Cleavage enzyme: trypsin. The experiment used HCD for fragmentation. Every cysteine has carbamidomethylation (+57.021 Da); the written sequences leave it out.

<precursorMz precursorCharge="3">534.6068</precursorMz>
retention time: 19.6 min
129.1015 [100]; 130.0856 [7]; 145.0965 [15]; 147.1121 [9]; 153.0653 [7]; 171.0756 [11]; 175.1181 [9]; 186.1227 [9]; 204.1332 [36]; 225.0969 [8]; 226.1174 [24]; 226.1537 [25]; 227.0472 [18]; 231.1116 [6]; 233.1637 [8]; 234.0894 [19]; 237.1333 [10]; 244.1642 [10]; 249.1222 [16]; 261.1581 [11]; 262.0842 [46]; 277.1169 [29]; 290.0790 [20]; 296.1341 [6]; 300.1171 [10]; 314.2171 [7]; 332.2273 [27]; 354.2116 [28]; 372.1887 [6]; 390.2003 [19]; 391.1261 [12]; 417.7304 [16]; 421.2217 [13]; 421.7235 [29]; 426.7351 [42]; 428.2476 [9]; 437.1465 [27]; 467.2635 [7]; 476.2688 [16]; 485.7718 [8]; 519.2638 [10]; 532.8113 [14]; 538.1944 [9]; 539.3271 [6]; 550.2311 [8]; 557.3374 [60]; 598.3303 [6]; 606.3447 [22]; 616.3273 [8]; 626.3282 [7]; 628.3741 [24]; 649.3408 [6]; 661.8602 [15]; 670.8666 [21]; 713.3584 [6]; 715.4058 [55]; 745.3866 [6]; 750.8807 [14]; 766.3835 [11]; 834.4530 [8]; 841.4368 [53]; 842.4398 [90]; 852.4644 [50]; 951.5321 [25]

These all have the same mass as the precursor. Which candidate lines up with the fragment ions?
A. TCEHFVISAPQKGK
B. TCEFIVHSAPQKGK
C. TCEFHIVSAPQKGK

B.

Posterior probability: 0.99
Annotated peaks: 147.11 y1, 204.13 y2, 332.23 y3, 557.34 y5, 628.37 y6, 715.41 y7, 852.46 y8, 426.74 y8^2, 951.53 y9, 476.27 y9^2, 532.81 y10^2, 606.34 y11^2, 670.87 y12^2, 750.88 y13^2, 262.08 b2, 391.13 b3, 538.19 b4, 129.10 y1-H2O, 130.09 y1-NH3, 186.12 y2-H2O, 314.22 y3-H2O, 834.45 y8-H2O, 417.73 y8-H2O^2, 467.26 y9-H2O^2, 661.86 y12-H2O^2, 234.09 a2, 225.10 internal-HS, 226.12 internal-PQ, 233.16 internal-FI-CO, 237.13 internal-VH, 249.12 internal-EF-CO, 261.16 internal-FI, 277.12 internal-EF, 290.08 internal-CE, 296.13 internal-HSA, 354.21 internal-PQK, 372.19 internal-EFI-H2O, 390.20 internal-EFI, 437.15 internal-CEF, 550.23 internal-CEFI